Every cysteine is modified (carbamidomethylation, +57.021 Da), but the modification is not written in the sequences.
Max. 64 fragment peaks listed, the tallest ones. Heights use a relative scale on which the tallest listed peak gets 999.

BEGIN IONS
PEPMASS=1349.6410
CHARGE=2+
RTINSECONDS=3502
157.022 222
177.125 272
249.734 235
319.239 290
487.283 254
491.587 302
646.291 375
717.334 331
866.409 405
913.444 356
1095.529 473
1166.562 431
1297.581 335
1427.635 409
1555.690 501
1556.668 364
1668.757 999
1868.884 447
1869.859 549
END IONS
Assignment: ADSGMIAALTVLEEMATQGSSLSEMR
Confidence: 0.90
Elemental formula: C110H188N30O42S3
Share of listed intensity explained: 62%
Backbone bonds with an ion: 9 of 25
Source protein: Phosphomannomutase/phosphoglucomutase (algC, A0A0D8FVV0)
Residues: 334-359
Protein's organism: Ferrimicrobium acidiphilum
Order taken from the database: A1-A7, T10-V11, T17-Q18, G19-R26
Assigned peaks:
mz,ion
866.409,y8
1095.529,y10
1166.562,y11
1297.581,y12
1555.690,y14
1668.757,y15
1868.884,y17
646.291,b7
717.334,b8
913.444,b10-18

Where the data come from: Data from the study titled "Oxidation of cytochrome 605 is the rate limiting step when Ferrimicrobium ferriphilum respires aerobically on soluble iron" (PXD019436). Sample source (organism): Ferrimicrobium acidiphilum DSM 19497. Conditions of this sample: strain: DSM 19497; material: cells. Digestion was done with trypsin. Instrument: Orbitrap Fusion; fragmentation: HCD.